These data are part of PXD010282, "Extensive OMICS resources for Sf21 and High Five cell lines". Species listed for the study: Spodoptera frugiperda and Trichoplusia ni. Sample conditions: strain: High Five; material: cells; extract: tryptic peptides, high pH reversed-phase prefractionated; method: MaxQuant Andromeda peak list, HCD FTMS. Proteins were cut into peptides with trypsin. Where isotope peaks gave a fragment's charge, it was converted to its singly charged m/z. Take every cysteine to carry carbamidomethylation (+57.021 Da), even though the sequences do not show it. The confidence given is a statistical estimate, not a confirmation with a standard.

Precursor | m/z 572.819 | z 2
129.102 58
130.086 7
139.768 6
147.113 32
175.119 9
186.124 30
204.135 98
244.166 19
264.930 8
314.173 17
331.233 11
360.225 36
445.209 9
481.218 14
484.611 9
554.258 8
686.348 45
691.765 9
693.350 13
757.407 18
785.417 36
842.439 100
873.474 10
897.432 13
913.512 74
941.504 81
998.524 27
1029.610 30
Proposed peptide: DRESVVVGVGK
ID confidence: 99%
Modifications: none | Elemental formula: C48H85N15O17 | Backbone bonds with an ion: 6 of 10 | Measured neutral mass: 1143.623 Da
Interpreted peaks: {"y1": 147.113, "y2": 204.135, "y4": 360.225, "y10": 1029.610, "b6": 686.348, "b7": 785.417, "b8": 842.439, "b9": 941.504, "b10": 998.524, "y1-H2O": 129.102, "y1-NH3": 130.086, "y2-H2O": 186.124, "a9": 913.512}